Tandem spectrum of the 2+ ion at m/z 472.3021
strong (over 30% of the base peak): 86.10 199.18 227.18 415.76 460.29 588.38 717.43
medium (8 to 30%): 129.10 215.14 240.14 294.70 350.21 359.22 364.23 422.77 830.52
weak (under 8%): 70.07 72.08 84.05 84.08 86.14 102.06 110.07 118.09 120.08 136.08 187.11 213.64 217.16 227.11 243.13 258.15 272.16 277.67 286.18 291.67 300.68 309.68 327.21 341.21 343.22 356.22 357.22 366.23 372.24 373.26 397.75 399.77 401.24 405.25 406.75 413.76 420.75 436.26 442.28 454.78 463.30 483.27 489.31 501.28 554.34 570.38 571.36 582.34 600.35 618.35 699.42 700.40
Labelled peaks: 72.08 immonium V, 84.05 immonium E-H2O, 84.08 immonium K-NH3, 86.10 immonium L/I, 102.06 immonium E, 118.09 y1, 199.18 a2, 215.14 internal LE-CO, 217.16 y2, 227.18 b2, 240.14 internal EK-H2O, 243.13 internal LE, 258.15 internal EK, 286.18 y5-NH3++, 294.70 y5++, 350.21 y6-H2O++, 356.22 b3, 359.22 y6++, 364.23 b6++, 372.24 internal KSR, 373.26 y3, 405.25 b7-NH3++, 406.75 y7-H2O++, 413.76 b7++, 415.76 y7++, 442.28 y4-H2O, 460.29 y4, 463.30 precursor-H2O++, 501.28 internal EKSR, 570.38 y5-H2O, 588.38 y5, 699.42 y6-H2O, 700.40 y6-NH3, 717.43 y6, 830.52 y7
Peptide call: LLEKSRVV
Probability: 0.80
Could also be: LIEKSRVV, 0.20
Measured neutral mass: 942.590 Da

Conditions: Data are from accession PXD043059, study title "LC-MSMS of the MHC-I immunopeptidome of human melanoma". The biological material was derived from Homo sapiens. A protease was not used on the sample before the peptides were measured. Acquired on orbitrap.